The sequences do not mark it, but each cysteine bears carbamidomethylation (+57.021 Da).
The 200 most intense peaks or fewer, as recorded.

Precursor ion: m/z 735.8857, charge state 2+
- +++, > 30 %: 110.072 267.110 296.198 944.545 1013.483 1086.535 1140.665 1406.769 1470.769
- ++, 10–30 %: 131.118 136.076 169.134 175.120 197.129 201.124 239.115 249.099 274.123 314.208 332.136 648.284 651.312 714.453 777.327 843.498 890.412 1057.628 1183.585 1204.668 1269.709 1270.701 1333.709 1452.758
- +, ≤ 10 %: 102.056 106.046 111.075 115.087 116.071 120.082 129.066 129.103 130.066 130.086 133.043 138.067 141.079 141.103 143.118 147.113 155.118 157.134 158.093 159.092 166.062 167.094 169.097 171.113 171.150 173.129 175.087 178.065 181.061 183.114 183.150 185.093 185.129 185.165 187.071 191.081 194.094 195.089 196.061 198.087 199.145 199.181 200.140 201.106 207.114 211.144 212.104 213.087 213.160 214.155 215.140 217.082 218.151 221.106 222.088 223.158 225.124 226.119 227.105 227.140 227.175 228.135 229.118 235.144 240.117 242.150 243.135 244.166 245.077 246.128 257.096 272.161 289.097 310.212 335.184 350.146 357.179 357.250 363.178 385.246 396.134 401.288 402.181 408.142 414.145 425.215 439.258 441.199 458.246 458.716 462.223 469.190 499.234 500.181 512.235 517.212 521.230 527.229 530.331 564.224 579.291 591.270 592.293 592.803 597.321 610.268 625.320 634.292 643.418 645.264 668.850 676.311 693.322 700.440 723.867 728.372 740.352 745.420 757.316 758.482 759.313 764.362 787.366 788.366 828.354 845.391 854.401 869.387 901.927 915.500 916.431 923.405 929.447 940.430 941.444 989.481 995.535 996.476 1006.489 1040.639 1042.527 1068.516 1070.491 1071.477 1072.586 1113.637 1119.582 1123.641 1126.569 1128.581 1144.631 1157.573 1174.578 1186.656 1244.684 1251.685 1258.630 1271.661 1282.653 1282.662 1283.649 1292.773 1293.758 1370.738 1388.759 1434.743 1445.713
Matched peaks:
E immonium: 102.056
H immonium: 110.072
H immonium iso1: 111.075
y1-NH3: 158.093
y1: 175.120
a2: 239.115
a2 iso1: 240.117
b2-H2O: 249.099
b2: 267.110
b3-CH4SO: 350.146
b3-H2O: 396.134
y3: 401.288
b3: 414.145
b8-H2O 2+: 462.223
a4: 499.234
b4: 527.229
y4: 530.331
b10 2+: 592.293
b5-H2O: 610.268
y5: 643.418
b6-CH4SO: 693.322
y6: 714.453
b6: 757.316
b7-CH4SO: 764.362
b7: 828.354
y7: 843.498
y8: 944.545
b9-CH4SO: 1006.489
y9: 1057.628
b9: 1070.491
y10-CH4SO: 1140.665
y10-H2O: 1186.656
y10: 1204.668
y11-CH4SO: 1269.709
y11: 1333.709
prec: 1470.769
Rank 1: HEM[Oxidation]LTEALEIIR
Confidence in the match: near certain
Mods: oxidation on M3; Monoisotopic mass: 1469.7548 Da; Precursor mass error: +1.4 ppm; Intensity explained: 38%; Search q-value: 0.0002; Protein's organism: Streptomyces rimosus; Observed mass: 1469.757 Da; Order not shown by the fragments: none

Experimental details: The sample under study is from Streptomyces rimosus subsp. rimosus. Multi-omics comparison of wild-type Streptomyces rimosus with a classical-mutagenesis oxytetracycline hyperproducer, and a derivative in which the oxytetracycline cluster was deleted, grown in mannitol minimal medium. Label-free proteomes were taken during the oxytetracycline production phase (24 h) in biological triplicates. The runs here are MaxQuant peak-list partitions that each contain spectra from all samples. Conditions of this sample: material: cells. Digestion protease: trypsin. These spectra were measured on Q Exactive HF. The peak lists were processed by MaxQuant, which moves fragments of known charge to their 1+ m/z.